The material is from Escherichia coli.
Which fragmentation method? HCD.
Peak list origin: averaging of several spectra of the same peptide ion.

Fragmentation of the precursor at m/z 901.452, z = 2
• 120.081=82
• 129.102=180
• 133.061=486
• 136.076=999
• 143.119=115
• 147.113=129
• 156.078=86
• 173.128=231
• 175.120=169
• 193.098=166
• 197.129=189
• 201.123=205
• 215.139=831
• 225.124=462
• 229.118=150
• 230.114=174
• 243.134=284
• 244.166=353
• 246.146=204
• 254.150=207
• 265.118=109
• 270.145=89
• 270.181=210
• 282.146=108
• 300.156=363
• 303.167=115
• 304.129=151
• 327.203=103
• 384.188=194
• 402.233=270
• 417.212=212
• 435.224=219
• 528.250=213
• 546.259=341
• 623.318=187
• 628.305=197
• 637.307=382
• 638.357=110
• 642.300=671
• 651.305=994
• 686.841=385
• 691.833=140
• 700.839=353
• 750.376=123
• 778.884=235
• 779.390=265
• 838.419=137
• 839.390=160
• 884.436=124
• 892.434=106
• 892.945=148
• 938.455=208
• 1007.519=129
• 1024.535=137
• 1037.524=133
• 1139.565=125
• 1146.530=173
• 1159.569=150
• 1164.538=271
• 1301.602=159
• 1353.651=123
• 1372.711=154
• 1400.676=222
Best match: ELGYTVDKEEHVVGLN (very high)
Formula: C79H124N20O28
Calculated mass: 1800.8894 Da
Matched intensity: 66%
Protein: HTH-type transcriptional repressor AllR (allR, P0ACN4)
Position in protein: 201-216
Organism: Escherichia coli
Order taken from the database: E1-L2, Y4-V6, K8-E10
Annotated peaks:
- 133.061: y1
- 136.076: immonium Y
- 173.128: int. TV-CO
- 201.123: int. TV
- 215.139: a2
- 225.124: b2-H2O
- 229.118: y2-NH3
- 243.134: b2
- 246.146: y2
- 265.118: int. YT
- 270.181: int. VGL
- 282.146: b3-H2O
- 300.156: b3
- 303.167: y3
- 402.233: y4
- 435.224: int. LGYT
- 546.259: b5-H2O
- 638.357: y6
- 642.300: b11-H2O++
- 651.305: b11++
- 691.833: b12-H2O++
- 700.839: b12++
- 750.376: b13++
- 778.884: b14++
- 779.390: b14++ 13C
- 892.434: precursor-H2O++
- 892.945: precursor-NH3++
- 1007.519: y9-NH3
- 1024.535: y9
- 1139.565: y10
- 1146.530: b10-H2O
- 1164.538: b10
- 1301.602: b11
- 1400.676: b12